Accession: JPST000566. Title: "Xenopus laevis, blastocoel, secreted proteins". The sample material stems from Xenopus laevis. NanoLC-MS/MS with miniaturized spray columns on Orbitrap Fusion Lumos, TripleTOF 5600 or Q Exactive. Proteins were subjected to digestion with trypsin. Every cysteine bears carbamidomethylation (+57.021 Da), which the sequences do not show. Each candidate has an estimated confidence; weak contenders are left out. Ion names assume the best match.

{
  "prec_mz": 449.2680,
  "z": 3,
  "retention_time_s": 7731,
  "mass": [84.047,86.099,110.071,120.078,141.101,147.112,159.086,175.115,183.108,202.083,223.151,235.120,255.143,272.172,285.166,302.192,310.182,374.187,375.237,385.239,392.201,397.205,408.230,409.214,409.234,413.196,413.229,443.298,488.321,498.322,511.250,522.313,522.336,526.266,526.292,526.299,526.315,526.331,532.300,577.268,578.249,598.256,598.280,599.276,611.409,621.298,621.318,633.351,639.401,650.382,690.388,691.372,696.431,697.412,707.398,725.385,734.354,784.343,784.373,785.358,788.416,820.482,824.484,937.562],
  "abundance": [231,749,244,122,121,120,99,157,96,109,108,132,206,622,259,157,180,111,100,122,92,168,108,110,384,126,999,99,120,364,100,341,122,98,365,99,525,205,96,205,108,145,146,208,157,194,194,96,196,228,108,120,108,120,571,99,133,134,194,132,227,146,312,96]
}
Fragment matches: 84.047 = Imm-Q-NH3, 86.099 = Imm-L/I, 110.071 = Imm-H, 175.115 = y1, 235.120 = internal HP, 255.143 = y2-NH3, 272.172 = y2, 285.166 = b2, 385.239 = a3, 392.201 = y3-NH3, 409.234 = y3, 413.229 = b3, 498.322 = a4, 522.313 = y4, 526.315 = b4, 611.409 = a5, 633.351 = y5-NH3, 639.401 = b5, 650.382 = y5, 690.388 = y6-NH3, 696.431 = b6, 707.398 = y6, 820.482 = y7, 824.484 = b7, 937.562 = b8
Interpretation: RQQLLGQLHPR
Confidence: 99%
Theoretical neutral mass: 1344.7739 Da
Precursor error: +6.2 ppm
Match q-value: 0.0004
Neutral mass: 1344.782 Da
Order not shown by the fragments: R1-Q2